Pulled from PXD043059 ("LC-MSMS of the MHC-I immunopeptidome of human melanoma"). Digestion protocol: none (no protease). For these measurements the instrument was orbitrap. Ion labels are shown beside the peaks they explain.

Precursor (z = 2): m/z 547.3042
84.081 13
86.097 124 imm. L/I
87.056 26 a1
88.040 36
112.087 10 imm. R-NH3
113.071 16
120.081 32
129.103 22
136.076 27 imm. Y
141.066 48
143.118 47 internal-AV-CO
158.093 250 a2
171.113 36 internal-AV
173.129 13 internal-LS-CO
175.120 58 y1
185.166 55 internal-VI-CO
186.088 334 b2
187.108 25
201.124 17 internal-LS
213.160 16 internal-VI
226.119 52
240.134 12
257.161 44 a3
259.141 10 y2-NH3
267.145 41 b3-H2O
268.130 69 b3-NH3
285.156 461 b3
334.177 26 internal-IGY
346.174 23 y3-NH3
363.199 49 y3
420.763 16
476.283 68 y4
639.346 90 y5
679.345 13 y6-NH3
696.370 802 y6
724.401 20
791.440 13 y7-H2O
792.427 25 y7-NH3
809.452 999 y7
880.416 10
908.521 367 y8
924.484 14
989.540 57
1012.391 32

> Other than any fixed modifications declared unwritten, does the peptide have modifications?
Negative.

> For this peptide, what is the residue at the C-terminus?
R (arginine).

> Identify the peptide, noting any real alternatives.
NAVIGYLSTR (99%)

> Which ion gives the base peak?
m/z 809.452, ion y7, the last 7 residues (IGYLSTR), charge 1+.

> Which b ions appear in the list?
b2 and b3.